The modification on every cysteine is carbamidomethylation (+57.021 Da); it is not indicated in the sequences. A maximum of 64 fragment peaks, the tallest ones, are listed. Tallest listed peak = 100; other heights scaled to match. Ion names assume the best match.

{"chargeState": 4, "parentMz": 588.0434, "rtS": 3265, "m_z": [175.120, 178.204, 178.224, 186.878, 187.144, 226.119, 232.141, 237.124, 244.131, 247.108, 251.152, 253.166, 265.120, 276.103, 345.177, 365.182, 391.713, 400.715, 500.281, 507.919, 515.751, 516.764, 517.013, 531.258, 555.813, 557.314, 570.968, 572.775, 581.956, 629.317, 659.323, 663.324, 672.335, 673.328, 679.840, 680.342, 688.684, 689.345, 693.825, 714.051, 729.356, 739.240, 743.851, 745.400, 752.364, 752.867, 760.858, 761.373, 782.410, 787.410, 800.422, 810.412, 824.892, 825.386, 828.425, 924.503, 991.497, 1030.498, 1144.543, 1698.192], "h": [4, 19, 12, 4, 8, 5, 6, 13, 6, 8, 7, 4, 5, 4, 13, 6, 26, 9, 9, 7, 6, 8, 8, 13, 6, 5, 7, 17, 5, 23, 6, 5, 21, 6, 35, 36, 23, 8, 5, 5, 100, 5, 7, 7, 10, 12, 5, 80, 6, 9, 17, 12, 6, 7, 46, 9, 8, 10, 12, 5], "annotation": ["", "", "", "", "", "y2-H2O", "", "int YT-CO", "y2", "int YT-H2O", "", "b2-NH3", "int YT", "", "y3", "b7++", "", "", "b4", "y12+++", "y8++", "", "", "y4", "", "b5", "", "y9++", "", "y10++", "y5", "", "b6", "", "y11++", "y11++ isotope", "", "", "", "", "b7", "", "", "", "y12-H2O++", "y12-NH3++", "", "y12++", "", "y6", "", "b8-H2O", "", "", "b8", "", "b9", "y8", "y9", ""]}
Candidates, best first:
1. LRTEGDGVYTLNNEKQWTN[Ammonia-loss]K (likely)

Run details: Sample organism: Macaca mulatta. The proteins were cleaved with trypsin. Recorded with HCD fragmentation (instrument: Orbitrap Fusion Lumos).